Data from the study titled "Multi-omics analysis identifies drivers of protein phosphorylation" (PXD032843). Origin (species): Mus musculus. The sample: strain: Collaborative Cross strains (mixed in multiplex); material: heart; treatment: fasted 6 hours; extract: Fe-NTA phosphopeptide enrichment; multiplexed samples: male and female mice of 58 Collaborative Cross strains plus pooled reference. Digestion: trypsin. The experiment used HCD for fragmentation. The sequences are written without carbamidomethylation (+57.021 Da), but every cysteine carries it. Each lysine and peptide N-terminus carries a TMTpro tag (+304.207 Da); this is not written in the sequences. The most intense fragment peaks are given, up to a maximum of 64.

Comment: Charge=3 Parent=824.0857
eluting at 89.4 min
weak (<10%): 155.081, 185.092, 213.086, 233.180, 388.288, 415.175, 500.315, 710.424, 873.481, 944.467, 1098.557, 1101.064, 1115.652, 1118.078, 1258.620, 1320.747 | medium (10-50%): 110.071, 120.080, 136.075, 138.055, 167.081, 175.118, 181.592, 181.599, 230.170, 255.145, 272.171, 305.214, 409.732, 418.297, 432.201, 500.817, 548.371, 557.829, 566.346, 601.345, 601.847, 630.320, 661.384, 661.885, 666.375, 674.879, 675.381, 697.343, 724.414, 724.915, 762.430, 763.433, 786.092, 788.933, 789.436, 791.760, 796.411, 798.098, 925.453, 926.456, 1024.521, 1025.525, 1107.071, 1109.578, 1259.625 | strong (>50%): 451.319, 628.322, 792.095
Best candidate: RPLSIQDSFVEVS[Phospho]PVCPR - high
Modified residues: phosphorylation on S13
Precursor error: -2.4 ppm
Precursor neutral mass: 2469.235 Da
Peak annotations:
- 120.080: imm F
- 175.118: y1+
- 255.145: y2-NH3+
- 272.171: y2+
- 305.214: whole tag
- 415.175: y3-NH3+
- 432.201: y3+
- 500.315: b6++
- 557.829: b7++
- 601.345: b8++
- 628.322: y5+
- 674.879: b9++
- 697.343: y6-H3PO4+
- 724.414: b10++
- 724.915: b10++ iso1
- 788.933: b11++
- 789.436: b11++ iso1
- 796.411: y7-H3PO4+
- 925.453: y8-H3PO4+
- 926.456: y8-H3PO4+ iso1
- 1024.521: y9-H3PO4+
- 1025.525: y9-H3PO4+ iso1
- 1258.620: y11-H3PO4+